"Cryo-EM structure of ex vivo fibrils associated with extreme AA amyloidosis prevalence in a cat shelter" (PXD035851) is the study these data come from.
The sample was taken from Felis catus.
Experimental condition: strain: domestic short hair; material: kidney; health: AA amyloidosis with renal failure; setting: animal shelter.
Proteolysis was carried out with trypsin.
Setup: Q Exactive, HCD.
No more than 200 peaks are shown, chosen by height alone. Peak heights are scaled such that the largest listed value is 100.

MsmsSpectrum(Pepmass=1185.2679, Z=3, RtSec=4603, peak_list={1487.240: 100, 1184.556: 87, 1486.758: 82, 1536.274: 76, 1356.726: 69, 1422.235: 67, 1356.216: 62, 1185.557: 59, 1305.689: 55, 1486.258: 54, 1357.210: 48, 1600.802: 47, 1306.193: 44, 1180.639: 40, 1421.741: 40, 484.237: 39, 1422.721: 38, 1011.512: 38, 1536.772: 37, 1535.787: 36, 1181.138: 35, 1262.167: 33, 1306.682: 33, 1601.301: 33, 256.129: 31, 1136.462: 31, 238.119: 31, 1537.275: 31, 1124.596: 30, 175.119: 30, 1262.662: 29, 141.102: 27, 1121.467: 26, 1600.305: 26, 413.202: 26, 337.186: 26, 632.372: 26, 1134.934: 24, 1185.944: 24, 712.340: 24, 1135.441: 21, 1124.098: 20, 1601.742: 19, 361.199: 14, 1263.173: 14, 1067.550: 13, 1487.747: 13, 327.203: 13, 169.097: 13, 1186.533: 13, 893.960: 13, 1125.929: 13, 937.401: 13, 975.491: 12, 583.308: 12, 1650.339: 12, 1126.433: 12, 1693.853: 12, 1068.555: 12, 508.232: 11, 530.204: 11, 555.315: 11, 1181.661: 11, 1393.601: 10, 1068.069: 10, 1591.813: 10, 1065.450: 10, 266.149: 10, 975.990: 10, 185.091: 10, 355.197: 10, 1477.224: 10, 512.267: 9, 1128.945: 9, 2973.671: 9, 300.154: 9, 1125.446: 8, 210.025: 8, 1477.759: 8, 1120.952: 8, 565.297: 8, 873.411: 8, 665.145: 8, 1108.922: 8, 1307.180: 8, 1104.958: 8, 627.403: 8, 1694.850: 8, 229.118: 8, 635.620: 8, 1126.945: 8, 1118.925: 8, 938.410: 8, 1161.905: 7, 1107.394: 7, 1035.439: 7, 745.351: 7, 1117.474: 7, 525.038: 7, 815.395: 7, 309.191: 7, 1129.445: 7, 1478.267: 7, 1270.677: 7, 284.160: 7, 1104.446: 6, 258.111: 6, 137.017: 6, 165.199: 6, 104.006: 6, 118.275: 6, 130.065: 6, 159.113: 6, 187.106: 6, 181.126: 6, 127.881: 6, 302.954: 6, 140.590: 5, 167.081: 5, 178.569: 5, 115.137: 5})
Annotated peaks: 175.12 [y1] | 632.37 [y6] | 893.96 [y17++] | 975.49 [y18++] | 1067.55 [y20++] | 1124.10 [y21++] | 1180.64 [y22++] | 1262.17 [y23++] | 1305.69 [y24++] | 1356.22 [y25++] | 1421.74 [y26++] | 1486.26 [y27++] | 1535.79 [y28++] | 1600.31 [y29++] | 169.10 [b2] | 256.13 [b3] | 355.20 [b4] | 484.24 [b5] | 583.31 [b6] | 712.34 [b7] | 1477.76 [y27-NH3++] | 1591.81 [y29-NH3++] | 238.12 [b3-H2O] | 337.19 [b4-H2O] | 565.30 [b6-H2O] | 141.10 [a2] | 327.20 [a4] | 555.32 [a6] | 159.11 [internal SV-CO] | 167.08 [internal PS-H2O] | 185.09 [internal PS] | 187.11 [internal SV] | 229.12 [internal VE] | 266.15 [internal PSV-H2O] | 284.16 [internal PSV] | 413.20 [internal PSVE] | 512.27 [internal PSVEV] | 975.99 [y18++ isotope] | 1124.60 [y21++ isotope] | 1181.14 [y22++ isotope] | 1262.66 [y23++ isotope] | 1263.17 [y23++ 2nd isotope] | 1306.19 [y24++ isotope] | 1356.73 [y25++ isotope] | 1422.24 [y26++ isotope] | 1478.27 [y27-NH3++ isotope] | 1486.76 [y27++ isotope] | 1600.80 [y29++ isotope] | 1601.30 [y29++ 2nd isotope]
Candidates, best first:
- APSVEVEMTSYLLLAYLTARPTPSSEDLSVASR (confidence 0.90)
Theoretical neutral mass: 3552.8022 Da; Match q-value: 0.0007; Source protein: Pregnancy zone protein-like (PZP, A0ABI7YCX2); Position in protein: 1209-1241; Neutral mass: 3552.782 Da